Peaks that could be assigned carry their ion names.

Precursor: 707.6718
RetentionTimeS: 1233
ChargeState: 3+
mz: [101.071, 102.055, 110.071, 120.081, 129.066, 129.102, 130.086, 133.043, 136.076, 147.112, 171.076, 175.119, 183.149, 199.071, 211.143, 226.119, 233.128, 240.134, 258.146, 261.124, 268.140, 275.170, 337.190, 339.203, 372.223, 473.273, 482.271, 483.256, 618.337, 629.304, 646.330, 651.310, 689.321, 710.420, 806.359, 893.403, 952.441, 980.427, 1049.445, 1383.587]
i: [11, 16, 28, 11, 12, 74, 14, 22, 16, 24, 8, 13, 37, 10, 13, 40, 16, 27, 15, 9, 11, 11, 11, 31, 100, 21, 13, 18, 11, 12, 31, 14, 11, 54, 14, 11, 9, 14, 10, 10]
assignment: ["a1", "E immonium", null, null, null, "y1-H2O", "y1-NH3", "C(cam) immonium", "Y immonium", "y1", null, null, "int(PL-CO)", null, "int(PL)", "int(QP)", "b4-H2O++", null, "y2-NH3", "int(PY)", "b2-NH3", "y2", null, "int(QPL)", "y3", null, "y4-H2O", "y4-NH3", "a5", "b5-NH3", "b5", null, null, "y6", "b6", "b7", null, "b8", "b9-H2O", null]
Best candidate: QRTPYC(+57.02)SSSESQPLQPQK (0.90)
Mods: carbamidomethylation on C6; Molecular formula: C88H141N27O32S; Calculated monoisotopic mass: 2119.9957 Da; Matched intensity: 78%; Observed mass: 2119.994 Da

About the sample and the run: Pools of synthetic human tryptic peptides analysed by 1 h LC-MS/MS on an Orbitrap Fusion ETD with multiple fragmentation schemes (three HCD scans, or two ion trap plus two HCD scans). Sample details: run type: standard. The spectra were recorded with HCD fragmentation. The peptides are synthetic standards.